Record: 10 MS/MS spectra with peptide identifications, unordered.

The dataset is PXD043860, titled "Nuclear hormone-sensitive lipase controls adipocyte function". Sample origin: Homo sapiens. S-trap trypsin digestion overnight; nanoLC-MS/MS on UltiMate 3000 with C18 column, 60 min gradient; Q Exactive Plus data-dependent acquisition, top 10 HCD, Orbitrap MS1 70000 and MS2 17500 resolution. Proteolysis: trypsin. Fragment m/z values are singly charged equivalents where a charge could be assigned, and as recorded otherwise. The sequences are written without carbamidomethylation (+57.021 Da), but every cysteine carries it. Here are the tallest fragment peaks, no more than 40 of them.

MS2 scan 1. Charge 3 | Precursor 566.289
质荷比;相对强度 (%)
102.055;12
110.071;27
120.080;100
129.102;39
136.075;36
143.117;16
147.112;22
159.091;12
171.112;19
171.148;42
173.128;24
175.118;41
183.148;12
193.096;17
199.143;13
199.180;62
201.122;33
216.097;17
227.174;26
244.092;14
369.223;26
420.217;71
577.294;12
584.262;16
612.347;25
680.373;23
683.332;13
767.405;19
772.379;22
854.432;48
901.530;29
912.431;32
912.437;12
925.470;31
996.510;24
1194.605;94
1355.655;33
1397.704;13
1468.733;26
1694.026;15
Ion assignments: y1 +R 175.118, y4 +TSG 420.217, y6 +LF 680.373, y7 +S 767.405, y8 +S 854.432, y9 +A 925.470, y10 +A 996.510, b2 +NE 244.092, b8 772.379, b6-H2O 584.262, b7-H2O 683.332, b10-H2O 912.437, a2 216.097, immonium E 102.055, immonium F 120.080
Putative peptide: NETGLSVAASSLFTSGR
Confidence: secure
Modified residues: none
Monoisotopic mass: 1695.8428 Da
Protein: Hormone-sensitive lipase (LIPE, Q05469)
Order not fixed by the main ion series: N1-E2, T3-V7, L12-F13, T14-G16

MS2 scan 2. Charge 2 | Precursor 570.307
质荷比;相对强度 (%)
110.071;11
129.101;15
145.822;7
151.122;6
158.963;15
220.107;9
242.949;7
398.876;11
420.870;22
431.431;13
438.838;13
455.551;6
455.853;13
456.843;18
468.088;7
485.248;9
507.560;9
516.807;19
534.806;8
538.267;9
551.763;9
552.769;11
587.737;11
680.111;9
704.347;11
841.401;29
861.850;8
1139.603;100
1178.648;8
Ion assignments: y6 704.347, y7 +H 841.401, y8++ +K 485.248, prec 1139.603, immonium H 110.071
Putative peptide: LGKHAHFSSR
Confidence: probable
Modified residues: none
Monoisotopic mass: 1138.5996 Da
Protein: Unconventional myosin-Id (MYO1D, O94832)
Order not fixed by the main ion series: L1-G2, A5-R10

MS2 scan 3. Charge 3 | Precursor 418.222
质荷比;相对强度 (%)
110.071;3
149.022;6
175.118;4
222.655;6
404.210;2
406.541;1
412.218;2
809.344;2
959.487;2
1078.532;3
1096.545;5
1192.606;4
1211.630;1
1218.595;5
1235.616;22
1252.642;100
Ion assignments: y1 +R 175.118, y3++ +LR 222.655, y7 959.487, b6 809.344, b8 +LR 1078.532, prec-H2O+++ 412.218, prec 1252.642, immonium H 110.071
Putative peptide: HREQEELRR
Confidence: probable
Modified residues: none
Monoisotopic mass: 1251.6432 Da
Protein: Paraspeckle component 1 (PSPC1, Q8WXF1)
Order not fixed by the main ion series: H1-R2, E3-E6, L7-R8

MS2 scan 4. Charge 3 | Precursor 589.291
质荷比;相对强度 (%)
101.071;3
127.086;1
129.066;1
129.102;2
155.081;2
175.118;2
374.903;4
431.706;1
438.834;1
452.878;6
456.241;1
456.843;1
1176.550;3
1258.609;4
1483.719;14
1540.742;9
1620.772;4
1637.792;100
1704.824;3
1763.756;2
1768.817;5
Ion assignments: y1 +R 175.118, y12 1258.609, y14 +PQ 1483.719, y15 +G 1540.742, y16 +P 1637.792, b2 +GA 129.066, y16-NH3 1620.772, a2 101.071, internal PG-CO 127.086, internal PG 155.081
Putative peptide: GAPGPQGPRGDKGETGER
Confidence: probable
Modified residues: none
Monoisotopic mass: 1764.8503 Da
Protein: Collagen alpha-1(III) chain (COL3A1, P02461)
Order not fixed by the main ion series: G1-A2, P5-Q6, G7-E17

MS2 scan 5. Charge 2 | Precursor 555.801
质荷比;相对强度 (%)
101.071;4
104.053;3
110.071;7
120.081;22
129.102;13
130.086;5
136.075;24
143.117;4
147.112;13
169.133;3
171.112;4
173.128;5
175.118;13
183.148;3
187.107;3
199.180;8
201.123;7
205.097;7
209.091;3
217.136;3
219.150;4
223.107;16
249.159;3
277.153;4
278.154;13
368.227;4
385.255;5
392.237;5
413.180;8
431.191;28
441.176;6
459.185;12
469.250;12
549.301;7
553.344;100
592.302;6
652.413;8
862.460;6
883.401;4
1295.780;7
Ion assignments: y1 +R 175.118, y3 +PL 385.255, y5 +PA 553.344, y6 +V 652.413, b2 +[-17.0265]-QP 209.091, b4 +SY 459.185, y3-NH3 368.227, b4-H2O 441.176, a4 431.191, immonium Q 101.071, immonium Y 136.075
Putative peptide: [-17.0265]-QPSYVPAPLR
Confidence: secure
Modified residues: cyclisation to pyroglutamate on the N-terminus
Monoisotopic mass: 1109.5869 Da
Protein: LIM domain only protein 7 (LMO7, Q8WWI1)
Order not fixed by the main ion series: Q1-P2, S3-Y4, P6-A7, P8-L9

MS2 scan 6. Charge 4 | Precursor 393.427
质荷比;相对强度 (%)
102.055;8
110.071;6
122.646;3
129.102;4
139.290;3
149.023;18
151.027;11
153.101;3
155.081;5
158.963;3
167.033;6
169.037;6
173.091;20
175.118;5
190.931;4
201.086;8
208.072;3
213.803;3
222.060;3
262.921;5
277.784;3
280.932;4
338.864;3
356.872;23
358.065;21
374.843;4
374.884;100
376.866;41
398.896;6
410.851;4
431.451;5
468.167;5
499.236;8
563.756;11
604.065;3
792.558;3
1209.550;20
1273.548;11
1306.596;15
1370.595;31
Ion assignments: y1 +R 175.118, y8++ 499.236, y9++ +E 563.756, y10 +M[+15.9949] 1273.548, y11 +P 1370.595, b2 +AE 201.086, y10-CH4SO 1209.550, y11-CH4SO 1306.596, a2 173.091, immonium E 102.055, immonium H 110.071
Putative peptide: AEPM[+15.9949]ESCRPGQHR
Confidence: probable
Modified residues: oxidation on M4
Monoisotopic mass: 1569.6776 Da
Protein: Signal peptide, CUB and EGF-like domain-containing protein 3 (SCUBE3, Q8IX30)
Order not fixed by the main ion series: A1-E2, S6-H12

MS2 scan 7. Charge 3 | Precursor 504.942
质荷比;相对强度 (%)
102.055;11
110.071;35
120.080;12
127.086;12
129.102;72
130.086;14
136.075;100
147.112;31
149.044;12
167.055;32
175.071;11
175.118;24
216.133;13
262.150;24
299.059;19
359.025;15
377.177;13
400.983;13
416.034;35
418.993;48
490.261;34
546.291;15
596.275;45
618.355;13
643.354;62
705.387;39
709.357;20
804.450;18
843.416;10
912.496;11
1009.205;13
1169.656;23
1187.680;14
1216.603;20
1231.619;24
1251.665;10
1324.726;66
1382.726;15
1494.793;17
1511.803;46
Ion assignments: y1 +R 175.118, y2 +S 262.150, y3 +D 377.177, y4 +I 490.261, y5 +K 618.355, y6 +S 705.387, y7 +V 804.450, y11 1187.680, y12 +H 1324.726, b6 596.275, b7 +I 709.357, b12 1251.665, y11-H2O 1169.656, immonium H 110.071
Putative peptide: STHQAAIVSKIDSR
Confidence: secure
Modified residues: none
Monoisotopic mass: 1511.8056 Da
Protein: Caldesmon (CALD1, Q05682)
Order not fixed by the main ion series: S1-T2, Q4-A6

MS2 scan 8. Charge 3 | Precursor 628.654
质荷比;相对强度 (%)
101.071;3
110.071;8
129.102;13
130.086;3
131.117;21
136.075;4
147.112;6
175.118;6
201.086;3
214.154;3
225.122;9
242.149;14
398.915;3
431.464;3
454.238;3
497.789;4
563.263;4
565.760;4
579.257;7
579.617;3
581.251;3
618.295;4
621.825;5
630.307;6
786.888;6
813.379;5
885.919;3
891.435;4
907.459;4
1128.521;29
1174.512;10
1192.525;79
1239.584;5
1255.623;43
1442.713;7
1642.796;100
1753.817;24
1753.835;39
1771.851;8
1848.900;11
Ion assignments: y1 +K 147.112, y10++ 621.825, y12 +AE 1442.713, y14 +AE 1642.796, y15++ +Q 885.919, b2 +LQ 242.149, y1-H2O 129.102, y1-NH3 130.086, y14-NH3++ 813.379, y15-NH3 1753.835, b2-NH3 225.122, a2 214.154, internal RPAE 454.238, immonium Q 101.071
Putative peptide: LQAEAEEQKRPAEEQK
Confidence: probable
Modified residues: none
Monoisotopic mass: 1882.9385 Da
Protein: LIM domain only protein 7 (LMO7, Q8WWI1)
Order not fixed by the main ion series: A3-E4, A5-E6, E7-Q15

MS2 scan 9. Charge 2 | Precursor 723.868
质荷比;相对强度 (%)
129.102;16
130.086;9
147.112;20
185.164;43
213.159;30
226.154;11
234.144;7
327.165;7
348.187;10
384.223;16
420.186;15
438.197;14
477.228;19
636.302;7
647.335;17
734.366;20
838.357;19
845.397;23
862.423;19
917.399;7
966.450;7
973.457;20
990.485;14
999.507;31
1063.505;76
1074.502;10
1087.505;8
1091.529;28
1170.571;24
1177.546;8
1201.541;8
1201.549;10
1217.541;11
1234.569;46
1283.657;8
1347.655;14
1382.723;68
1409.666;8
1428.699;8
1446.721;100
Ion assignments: y1 +K 147.112, y5 636.302, y7 +SD 838.357, y8 +K 966.450, y9 +P 1063.505, y10 +N 1177.546, y11 +G 1234.569, y12 +L 1347.655, b2 +VL 213.159, b4 +GN 384.223, b10 1087.505, b11 +N 1201.549, y1-H2O 129.102, y1-NH3 130.086, y9-CH4SO 999.507, y11-CH4SO 1170.571, y11-NH3 1217.541, y12-CH4SO 1283.657, a2 185.164, prec 1446.721
Putative peptide: VLGNPKSDEM[+15.9949]NVK
Confidence: secure
Modified residues: oxidation on M10
Monoisotopic mass: 1445.7184 Da
Protein: Myosin light polypeptide 6 (MYL6, P60660)
Order not fixed by the main ion series: S7-D8, E9-M10

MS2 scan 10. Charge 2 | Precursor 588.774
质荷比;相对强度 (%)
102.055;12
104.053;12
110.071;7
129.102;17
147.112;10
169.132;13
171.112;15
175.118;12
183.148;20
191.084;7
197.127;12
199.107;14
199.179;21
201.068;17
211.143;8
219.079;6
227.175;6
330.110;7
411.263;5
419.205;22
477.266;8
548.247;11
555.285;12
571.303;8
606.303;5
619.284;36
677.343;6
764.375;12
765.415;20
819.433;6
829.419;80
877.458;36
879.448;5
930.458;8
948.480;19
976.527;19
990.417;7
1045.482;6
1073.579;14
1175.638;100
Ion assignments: y1 +R 175.118, y3 +PM[+15.9949] 419.205, y4 +E 548.247, y5 +A 619.284, y7 +PI 829.419, b2 +MS 219.079, y5-CH4SO 555.285, b2-H2O 201.068, b3-H2O 330.110, a2 191.084, immonium E 102.055, immonium M 104.053
Putative peptide: MSEPIAEPM[+15.9949]R
Confidence: secure
Modified residues: oxidation on M9
Monoisotopic mass: 1175.5315 Da
Protein: Hormone-sensitive lipase (LIPE, Q05469)
Order not fixed by the main ion series: M1-S2, P4-I5, P8-M9